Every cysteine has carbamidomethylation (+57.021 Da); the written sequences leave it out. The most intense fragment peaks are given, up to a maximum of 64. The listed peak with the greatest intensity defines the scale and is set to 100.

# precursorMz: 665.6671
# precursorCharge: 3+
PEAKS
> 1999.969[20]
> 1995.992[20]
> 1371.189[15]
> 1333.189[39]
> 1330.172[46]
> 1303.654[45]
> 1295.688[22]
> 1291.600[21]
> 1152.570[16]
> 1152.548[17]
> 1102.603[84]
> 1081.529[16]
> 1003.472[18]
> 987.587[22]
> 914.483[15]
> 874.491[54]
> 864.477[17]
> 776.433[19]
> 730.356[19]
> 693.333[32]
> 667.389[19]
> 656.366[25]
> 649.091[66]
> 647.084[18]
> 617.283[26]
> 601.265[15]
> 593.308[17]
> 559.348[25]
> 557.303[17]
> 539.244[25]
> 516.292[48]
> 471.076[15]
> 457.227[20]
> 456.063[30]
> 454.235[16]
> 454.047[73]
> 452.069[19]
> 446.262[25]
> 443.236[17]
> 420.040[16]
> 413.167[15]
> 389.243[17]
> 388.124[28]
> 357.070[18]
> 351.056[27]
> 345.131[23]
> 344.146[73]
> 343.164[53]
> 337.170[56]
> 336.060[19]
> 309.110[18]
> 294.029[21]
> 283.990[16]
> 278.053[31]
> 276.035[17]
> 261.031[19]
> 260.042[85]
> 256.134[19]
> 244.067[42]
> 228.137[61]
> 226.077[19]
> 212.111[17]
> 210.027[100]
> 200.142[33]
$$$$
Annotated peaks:
b6 617.283
y4 539.244
b7 730.356
b3-H2O 256.134
y10 1152.548
y9 1081.529
b9 914.483
First choice: SSVIDDIIASNDILYNDK
Confidence: 90%
Mass error: -2.5 ppm; Intensity explained: 7%; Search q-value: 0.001; Taxon: Saccharomyces cerevisiae

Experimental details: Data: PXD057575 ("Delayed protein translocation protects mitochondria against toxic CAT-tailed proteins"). Sampled organism(s): Saccharomyces cerevisiae. Recorded for this sample: material: cells; treatment: GFP-Trap pull-down of NS-mtGFP; medium: SLac-Ura with 0.5% galactose; time: 20 h growth; extract: on-bead tryptic digest. For digestion, trypsin was used. Tandem mass spectra were obtained on impact II. The peak lists were processed by MaxQuant, which moves fragments of known charge to their 1+ m/z.